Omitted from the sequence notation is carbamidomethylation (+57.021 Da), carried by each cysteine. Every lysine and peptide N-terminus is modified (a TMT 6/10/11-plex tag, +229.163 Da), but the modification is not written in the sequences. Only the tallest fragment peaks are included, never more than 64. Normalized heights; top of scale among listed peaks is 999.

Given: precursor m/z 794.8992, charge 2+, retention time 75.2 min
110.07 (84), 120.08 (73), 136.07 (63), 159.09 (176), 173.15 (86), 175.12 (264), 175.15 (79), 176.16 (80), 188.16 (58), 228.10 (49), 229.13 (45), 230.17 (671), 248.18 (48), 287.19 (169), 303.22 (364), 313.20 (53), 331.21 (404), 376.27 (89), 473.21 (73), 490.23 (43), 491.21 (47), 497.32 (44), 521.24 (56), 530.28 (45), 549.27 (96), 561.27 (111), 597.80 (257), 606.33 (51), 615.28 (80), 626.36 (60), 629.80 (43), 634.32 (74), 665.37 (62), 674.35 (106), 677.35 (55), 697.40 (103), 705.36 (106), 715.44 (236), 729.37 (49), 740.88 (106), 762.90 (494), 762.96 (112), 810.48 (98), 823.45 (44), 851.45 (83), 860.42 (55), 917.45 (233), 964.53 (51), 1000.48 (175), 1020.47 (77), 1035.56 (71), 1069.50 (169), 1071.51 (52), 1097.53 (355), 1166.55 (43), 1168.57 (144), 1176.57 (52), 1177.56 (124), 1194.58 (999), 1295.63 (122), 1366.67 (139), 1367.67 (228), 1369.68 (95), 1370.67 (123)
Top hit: TPPM(ox)GWLAWER
Assignment confidence: 0.99
PTMs: oxidation on M4 | Error: -14.6 ppm | Share of listed intensity explained: 58% | Bonds covered: 7 of 10 | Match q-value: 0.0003 | Species: Mus musculus | Observed mass: 1587.784 Da | Order not fixed by the main ion series: P2-M4, W9-E10
Fragment assignments:
| m/z | ion |
|---|---|
| 159.09 | imm(W) |
| 175.12 | y1 |
| 230.17 | tag ion |
| 303.22 | a1 |
| 331.21 | b1 |
| 473.21 | y3-NH3 |
| 490.23 | y3 |
| 497.32 | a3 |
| 561.27 | y4 |
| 597.80 | y10-CH4SO 2+ |
| 629.80 | y10 2+ |
| 665.37 | b5-CH4SO |
| 674.35 | y5 |
| 729.37 | b5 |
| 762.90 | parent-CH4SO 2+ |
| 851.45 | b6-CH4SO |
| 860.42 | y6 |
| 917.45 | y7 |
| 964.53 | b7-CH4SO |
| 1000.48 | y8-CH4SO |
| 1035.56 | b8-CH4SO |
| 1097.53 | y9-CH4SO |
| 1194.58 | y10-CH4SO |

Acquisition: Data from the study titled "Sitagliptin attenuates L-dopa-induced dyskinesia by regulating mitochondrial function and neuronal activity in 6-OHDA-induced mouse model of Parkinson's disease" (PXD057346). Taxonomy: Mus musculus. The protein sample was treated with trypsin for digestion. For these measurements the instrument was Orbitrap Exploris 240 and fragmentation was done by HCD.